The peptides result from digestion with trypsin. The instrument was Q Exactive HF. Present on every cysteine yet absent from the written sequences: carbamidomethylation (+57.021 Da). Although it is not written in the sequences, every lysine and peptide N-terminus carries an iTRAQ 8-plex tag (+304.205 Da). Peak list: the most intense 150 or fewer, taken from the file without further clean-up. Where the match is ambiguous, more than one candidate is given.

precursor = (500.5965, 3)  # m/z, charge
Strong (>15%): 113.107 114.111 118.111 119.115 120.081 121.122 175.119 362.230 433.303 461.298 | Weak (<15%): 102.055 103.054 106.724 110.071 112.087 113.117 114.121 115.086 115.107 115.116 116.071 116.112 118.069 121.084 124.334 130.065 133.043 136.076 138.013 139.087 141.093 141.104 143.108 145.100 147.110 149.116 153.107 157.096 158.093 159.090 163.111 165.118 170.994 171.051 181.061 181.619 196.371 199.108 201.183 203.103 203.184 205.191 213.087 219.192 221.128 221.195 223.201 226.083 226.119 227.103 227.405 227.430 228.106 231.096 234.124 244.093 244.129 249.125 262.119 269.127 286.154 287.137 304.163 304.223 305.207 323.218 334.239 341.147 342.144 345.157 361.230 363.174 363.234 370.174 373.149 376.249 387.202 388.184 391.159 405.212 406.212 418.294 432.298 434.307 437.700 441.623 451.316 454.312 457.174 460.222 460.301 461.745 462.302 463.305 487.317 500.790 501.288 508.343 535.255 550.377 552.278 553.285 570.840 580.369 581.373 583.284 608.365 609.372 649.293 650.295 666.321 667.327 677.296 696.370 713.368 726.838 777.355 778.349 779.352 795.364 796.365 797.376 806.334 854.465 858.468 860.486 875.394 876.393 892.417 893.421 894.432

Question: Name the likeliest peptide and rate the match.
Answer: GVFPENFTER
Probability correct: 99%

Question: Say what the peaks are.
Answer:
imm(E)	102.055
imm(R-NH3)	112.087
tag reporter	113.107
tag reporter	113.117
tag reporter	114.111
tag reporter	114.121
tag reporter	115.107
tag reporter	115.116
tag reporter	116.112
tag reporter	118.111
tag reporter	119.115
tag reporter	121.122
y_1-NH3	158.093
y_1	175.119
int. PE-CO	199.108
int. TE-CO	203.103
int. TE-H2O	213.087
int. FT-CO	221.128
int. EN-H2O	226.083
int. PE	227.103
int. PE isotope	228.106
int. TE	231.096
int. NF-CO	234.124
int. EN	244.093
int. FT	249.125
int. NF	262.119
y_2-H2O	286.154
y_2-NH3	287.137
y_2	304.163
a_1	334.239
int. PEN	341.147
b_1	362.230
b_1 isotope	363.234
int. ENF-H2O	373.149
y_3-H2O	387.202
y_3-NH3	388.184
int. ENF	391.159
y_3	405.212
y_3 isotope	406.212
a_2	433.303
a_2 isotope	434.307
y_7-H2O++	437.700
b_2	461.298
b_2 isotope	462.302
b_2 2nd isotope	463.305
y_4-NH3	535.255
y_4	552.278
y_4 isotope	553.285
a_3	580.369
a_3 isotope	581.373
b_3	608.365
b_3 isotope	609.372
y_5-NH3	649.293
y_5-NH3 isotope	650.295
y_5	666.321
y_5 isotope	667.327
y_6-H2O	777.355
y_6	795.364
y_6 isotope	796.365
y_6 2nd isotope	797.376
y_7-NH3	875.394
y_7-NH3 isotope	876.393
y_7	892.417
y_7 isotope	893.421
y_7 2nd isotope	894.432

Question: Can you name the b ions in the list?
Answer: b1, b2 and b3.

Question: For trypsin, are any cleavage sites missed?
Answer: Count: 0.